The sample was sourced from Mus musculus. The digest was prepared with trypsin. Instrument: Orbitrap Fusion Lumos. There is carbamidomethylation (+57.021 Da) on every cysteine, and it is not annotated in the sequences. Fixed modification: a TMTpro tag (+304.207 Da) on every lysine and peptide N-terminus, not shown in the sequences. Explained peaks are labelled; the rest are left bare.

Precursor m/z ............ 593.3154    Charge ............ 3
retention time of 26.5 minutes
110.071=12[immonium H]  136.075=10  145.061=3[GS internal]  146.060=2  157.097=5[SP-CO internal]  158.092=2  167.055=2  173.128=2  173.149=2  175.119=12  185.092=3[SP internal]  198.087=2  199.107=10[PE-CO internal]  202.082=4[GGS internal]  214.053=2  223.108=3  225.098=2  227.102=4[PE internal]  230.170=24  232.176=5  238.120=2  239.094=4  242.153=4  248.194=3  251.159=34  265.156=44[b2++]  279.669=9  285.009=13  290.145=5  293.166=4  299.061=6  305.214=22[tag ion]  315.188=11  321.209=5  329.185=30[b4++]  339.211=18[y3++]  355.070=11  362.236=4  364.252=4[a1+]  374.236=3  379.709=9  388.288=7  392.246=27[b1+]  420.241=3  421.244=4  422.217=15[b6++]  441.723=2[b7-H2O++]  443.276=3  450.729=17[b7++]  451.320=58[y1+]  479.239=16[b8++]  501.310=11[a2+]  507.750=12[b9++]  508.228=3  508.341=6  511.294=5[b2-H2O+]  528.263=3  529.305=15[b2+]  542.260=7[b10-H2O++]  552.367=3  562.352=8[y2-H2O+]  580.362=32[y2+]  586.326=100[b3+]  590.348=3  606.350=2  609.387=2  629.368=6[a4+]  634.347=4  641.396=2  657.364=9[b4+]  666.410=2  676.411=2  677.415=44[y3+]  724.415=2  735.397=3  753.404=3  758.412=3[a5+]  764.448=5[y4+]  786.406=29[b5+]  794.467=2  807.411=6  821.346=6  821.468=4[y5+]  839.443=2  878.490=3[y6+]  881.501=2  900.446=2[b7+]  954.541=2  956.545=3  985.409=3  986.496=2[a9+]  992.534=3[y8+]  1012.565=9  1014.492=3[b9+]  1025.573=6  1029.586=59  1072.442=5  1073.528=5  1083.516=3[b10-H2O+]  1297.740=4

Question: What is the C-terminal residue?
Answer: Lysine (K).

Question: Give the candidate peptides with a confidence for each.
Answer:
#1 SHGAEGGGGSPEK, 99%

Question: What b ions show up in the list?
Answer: b1, b2, b3, b4, b5, b6, b7, b8 and b9.

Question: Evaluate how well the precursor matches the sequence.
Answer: Using the theoretical m/z of 593.3157, one obtains an error of -0.4 ppm.

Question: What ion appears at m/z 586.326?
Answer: The peak at m/z 586.326 is assigned to b3+, which represents the first 3 residues (SHG), charge 1+.

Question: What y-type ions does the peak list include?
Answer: y1, y2, y3, y4, y5, y6 and y8.